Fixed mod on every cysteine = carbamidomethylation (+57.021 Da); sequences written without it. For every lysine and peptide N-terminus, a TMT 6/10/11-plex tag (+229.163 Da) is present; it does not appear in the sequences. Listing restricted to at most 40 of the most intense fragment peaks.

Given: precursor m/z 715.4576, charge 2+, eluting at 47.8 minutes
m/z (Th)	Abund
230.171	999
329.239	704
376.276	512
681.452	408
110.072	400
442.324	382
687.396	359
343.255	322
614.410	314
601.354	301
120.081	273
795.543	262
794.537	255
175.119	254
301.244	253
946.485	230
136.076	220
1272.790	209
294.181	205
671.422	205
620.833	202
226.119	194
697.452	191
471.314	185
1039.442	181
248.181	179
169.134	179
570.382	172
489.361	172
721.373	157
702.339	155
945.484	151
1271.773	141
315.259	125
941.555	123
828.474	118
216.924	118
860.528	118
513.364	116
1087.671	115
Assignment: LQVEELLK (prob. 50%); or LQVEEILK (prob. 50%)
Observed mass: 1428.901 Da
Fragment annotation under the best match: {"376.276": "y1", "489.361": "y2", "860.528": "y5", "343.255": "b1", "471.314": "b2", "570.382": "b3", "828.474": "b5", "941.555": "b6", "315.259": "a1", "230.171": "intact tag"}

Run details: The specimen is from Rattus norvegicus. Experimental condition: material: adenohypophysis; multiplexed conditions: negative control and GnRH (gonadorelin) treated. The protease here was trypsin. Mass spectrometer: Q Exactive HF. Fragmentation method: HCD.